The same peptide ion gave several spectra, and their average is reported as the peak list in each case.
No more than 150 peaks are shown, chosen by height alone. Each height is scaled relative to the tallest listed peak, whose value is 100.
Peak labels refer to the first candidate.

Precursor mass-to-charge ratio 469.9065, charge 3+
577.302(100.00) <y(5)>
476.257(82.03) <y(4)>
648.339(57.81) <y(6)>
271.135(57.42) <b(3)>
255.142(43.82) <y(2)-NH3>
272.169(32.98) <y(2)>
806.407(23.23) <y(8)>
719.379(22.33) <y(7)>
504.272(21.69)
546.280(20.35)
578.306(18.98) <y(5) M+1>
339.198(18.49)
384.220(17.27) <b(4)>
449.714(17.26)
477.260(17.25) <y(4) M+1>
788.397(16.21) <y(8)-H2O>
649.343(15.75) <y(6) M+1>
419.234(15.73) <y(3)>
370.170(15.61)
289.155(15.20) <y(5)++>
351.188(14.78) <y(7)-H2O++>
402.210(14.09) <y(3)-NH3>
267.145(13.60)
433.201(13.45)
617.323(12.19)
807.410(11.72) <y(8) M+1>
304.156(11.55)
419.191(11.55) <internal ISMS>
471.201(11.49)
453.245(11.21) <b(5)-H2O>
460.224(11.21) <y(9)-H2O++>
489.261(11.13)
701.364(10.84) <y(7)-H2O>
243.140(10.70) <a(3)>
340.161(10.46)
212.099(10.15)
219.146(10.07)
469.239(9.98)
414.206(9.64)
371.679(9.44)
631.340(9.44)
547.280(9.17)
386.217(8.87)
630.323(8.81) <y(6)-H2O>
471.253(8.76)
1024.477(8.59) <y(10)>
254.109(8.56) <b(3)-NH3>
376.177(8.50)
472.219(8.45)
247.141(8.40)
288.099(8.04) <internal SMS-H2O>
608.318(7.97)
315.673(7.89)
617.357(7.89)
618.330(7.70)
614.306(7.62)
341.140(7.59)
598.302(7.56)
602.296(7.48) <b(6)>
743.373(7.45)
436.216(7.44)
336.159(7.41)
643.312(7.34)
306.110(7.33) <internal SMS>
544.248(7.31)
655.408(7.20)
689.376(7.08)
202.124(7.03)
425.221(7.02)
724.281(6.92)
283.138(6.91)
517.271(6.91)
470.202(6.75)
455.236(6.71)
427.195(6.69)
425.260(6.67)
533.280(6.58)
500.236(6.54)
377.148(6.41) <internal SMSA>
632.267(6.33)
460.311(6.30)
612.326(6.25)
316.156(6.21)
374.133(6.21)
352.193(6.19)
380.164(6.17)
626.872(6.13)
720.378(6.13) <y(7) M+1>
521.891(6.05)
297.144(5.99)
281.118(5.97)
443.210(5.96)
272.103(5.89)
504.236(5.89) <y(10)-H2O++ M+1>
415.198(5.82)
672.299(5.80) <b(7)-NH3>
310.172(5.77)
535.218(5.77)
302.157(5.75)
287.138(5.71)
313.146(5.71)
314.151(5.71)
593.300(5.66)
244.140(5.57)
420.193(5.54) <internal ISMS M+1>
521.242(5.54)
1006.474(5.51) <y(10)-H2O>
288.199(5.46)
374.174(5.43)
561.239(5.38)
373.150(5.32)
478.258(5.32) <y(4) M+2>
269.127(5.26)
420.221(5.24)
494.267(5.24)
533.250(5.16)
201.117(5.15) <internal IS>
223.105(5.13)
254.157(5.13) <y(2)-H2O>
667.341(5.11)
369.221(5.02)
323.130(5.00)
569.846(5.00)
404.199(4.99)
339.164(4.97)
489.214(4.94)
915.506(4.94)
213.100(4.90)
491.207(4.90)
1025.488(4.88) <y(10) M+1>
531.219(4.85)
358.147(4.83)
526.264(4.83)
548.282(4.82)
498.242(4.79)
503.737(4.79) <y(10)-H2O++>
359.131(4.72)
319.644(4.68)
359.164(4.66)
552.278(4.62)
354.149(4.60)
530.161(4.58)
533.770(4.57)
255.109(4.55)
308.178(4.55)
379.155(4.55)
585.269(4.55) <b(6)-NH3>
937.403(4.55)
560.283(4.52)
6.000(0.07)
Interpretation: NGVISMSAATGFPR (prob. 99%)
Chemical formula: C60H98N18O19S | Theoretical neutral mass: 1406.6976 Da | Explained intensity: 49% | Bonds covered: 9 of 13

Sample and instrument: Derived from Zea mays. Acquired with CID fragmentation.